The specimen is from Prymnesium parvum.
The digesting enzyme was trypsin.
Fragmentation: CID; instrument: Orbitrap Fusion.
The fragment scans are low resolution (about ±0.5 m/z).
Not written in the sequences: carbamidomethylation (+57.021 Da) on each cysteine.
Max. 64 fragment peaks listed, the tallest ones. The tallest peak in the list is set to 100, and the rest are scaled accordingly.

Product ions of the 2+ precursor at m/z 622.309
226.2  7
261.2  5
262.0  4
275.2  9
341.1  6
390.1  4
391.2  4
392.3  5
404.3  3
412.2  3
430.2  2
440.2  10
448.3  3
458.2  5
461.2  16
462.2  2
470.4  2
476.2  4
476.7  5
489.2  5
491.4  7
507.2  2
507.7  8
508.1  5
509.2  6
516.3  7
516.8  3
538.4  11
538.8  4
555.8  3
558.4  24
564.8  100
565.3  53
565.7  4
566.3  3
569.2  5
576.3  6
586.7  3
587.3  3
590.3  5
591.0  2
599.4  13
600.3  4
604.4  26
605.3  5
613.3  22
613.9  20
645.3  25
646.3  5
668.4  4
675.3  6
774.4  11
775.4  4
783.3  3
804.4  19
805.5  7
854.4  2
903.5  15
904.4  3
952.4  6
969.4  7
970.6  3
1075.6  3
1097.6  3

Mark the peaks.
564.8 = y10^2; 558.4 = y5-18; 613.3 = p-18^2; 804.4 = y7; 461.2 = y4; 903.5 = y8; 440.2 = b4; 275.2 = y2; 805.5 = y7 M+1; 969.4 = b9; 576.3 = y5; 675.3 = y6; 952.4 = b9-17; 341.1 = b3; 569.2 = b5; 668.4 = b6; 404.3 = y3; 783.3 = b7; 412.2 = a4; 904.4 = y8 M+1; 970.6 = b9 M+1; 1097.6 = b10; 462.2 = y4 M+1

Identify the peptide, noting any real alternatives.
DPQVEVDGEKK
Match confidence: confident
Competing matches: none in contention

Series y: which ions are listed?
y2, y3, y4, y5, y6, y7, y8 and y10.

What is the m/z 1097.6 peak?
The identity of the m/z 1097.6 peak is b10: the first 10 residues (DPQVEVDGEK), charge 1+.

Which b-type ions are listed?
b3, b4, b5, b6, b7, b9 and b10.

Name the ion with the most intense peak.
m/z 564.8 is due to y10^2, that is, the last 10 residues (PQVEVDGEKK), charge 2+.